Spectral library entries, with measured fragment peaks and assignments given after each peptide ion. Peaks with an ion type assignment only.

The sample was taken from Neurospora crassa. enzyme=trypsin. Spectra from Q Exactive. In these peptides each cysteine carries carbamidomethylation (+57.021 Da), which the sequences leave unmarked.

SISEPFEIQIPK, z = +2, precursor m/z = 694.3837
101.071	6	immonium Q
102.055	10	immonium E
120.081	29	immonium F
129.102	20	y1-H2O
130.086	6	y1-NH3
147.113	13	y1
173.128	100	a2
201.123	38	b2
226.154	6	y2-H2O
244.165	29	y2
270.145	14	b3-H2O
288.155	7	b3
371.191	9	int(EIQ)
374.170	24	int(EPF)
486.280	7	y8++
487.254	10	int(PFEI)
615.314	21	int(PFEIQ)
727.435	6	y6
728.397	11	int(PFEIQI)
971.558	10	y8
Certainty: 90%

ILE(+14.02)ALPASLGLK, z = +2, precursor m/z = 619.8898
129.102	30	y1-H2O
147.113	13	y1
199.180	73	a2
227.175	44	b2
238.118	10	int(PAS-H2O)
256.128	12	int(PAS)
310.176	8	int(LE(+14.02)A-H2O)
317.218	20	y3
328.187	38	int(LE(+14.02)A)
343.213	9	y7++
370.234	22	b3
426.234	10	int(PASLG)
430.302	15	y4
441.272	8	b4
517.334	17	y5
539.322	10	int(PASLGL)
685.424	100	y7
798.508	17	y8
869.545	21	y9
1012.604	17	y10
Certainty: 90%